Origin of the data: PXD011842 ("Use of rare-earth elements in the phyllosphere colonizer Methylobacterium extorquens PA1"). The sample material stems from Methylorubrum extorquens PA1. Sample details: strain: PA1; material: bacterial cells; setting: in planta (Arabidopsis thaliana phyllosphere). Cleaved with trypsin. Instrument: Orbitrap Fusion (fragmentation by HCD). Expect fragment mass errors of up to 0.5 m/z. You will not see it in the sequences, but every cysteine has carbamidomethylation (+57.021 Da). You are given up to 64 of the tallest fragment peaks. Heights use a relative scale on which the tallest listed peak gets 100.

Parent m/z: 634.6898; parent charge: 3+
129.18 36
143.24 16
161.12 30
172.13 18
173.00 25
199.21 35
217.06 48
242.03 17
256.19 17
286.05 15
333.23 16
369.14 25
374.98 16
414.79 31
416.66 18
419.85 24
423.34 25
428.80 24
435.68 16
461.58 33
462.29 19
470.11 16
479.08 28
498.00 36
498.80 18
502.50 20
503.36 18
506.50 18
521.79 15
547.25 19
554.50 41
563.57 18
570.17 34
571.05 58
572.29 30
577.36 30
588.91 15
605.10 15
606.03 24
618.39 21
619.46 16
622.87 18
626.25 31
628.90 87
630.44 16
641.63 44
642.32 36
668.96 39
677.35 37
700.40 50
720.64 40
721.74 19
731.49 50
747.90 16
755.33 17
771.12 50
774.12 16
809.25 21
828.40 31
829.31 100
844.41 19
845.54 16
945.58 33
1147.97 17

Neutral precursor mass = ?
1901.048 Da, found by subtracting 1.00728 from the m/z and multiplying the difference by 3.

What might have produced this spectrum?
VRIEKETTTIIDGLGEK - confident

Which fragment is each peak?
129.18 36 none
143.24 16 none
161.12 30 none
172.13 18 none
173.00 25 none
199.21 35 none
217.06 48 none
242.03 17 none
256.19 17 b2+
286.05 15 none
333.23 16 y3+
369.14 25 b3+
374.98 16 none
414.79 31 none
416.66 18 none
419.85 24 none
423.34 25 none
428.80 24 b7++
435.68 16 none
461.58 33 none
462.29 19 none
470.11 16 none
479.08 28 none
498.00 36 none
498.80 18 none
502.50 20 none
503.36 18 none
506.50 18 none
521.79 15 none
547.25 19 none
554.50 41 none
563.57 18 none
570.17 34 none
571.05 58 none
572.29 30 none
577.36 30 b10-H2O++
588.91 15 none
605.10 15 none
606.03 24 none
618.39 21 y6+
619.46 16 none
622.87 18 none
626.25 31 b5+
628.90 87 precursor-H2O+++
630.44 16 none
641.63 44 none
642.32 36 none
668.96 39 none
677.35 37 none
700.40 50 b12++
720.64 40 none
721.74 19 none
731.49 50 y7+
747.90 16 none
755.33 17 b6+
771.12 50 none
774.12 16 none
809.25 21 none
828.40 31 none
829.31 100 none
844.41 19 y8+
845.54 16 none
945.58 33 y9+
1147.97 17 none

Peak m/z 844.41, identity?
The signal at m/z 844.41 is annotated y8+: the last 8 residues (IIDGLGEK), charge 1+.

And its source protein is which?
Chaperonin GroEL (groEL, A0A1S1NYT7), residues 323 to 339; number of other genes with the same peptide: 2.